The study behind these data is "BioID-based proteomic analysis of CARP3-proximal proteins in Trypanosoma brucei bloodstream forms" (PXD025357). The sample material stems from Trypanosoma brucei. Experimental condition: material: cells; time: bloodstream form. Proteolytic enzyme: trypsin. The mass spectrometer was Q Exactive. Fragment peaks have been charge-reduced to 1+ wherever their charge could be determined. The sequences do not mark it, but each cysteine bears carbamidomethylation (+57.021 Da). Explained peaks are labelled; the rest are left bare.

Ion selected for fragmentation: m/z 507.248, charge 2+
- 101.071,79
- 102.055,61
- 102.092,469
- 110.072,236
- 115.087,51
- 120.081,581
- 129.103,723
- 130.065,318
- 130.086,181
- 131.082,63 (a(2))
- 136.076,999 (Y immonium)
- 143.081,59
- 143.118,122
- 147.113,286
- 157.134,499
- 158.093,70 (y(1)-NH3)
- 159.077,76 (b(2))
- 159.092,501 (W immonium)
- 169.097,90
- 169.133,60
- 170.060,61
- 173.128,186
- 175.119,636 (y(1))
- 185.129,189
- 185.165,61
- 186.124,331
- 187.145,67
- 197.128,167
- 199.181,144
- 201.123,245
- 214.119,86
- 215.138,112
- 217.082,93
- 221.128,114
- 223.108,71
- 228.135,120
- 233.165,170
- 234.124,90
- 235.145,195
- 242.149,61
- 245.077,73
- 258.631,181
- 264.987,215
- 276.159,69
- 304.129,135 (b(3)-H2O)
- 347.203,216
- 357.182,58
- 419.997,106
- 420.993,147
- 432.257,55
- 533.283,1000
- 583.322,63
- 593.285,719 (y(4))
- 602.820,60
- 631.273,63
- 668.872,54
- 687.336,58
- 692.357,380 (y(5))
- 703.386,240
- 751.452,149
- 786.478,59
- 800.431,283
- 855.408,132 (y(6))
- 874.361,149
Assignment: ASYVTMWR (0.95)
Calculated monoisotopic mass: 1012.4800 Da
Intensity explained: 28%
Backbone bonds with an ion: 4 of 7
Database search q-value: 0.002
Protein: Nrap protein domain-containing protein (Tb10.389.0280, Q388S9)
Measured neutral mass: 1012.481 Da
Residues the ladder does not order: A1-S2, T5-W7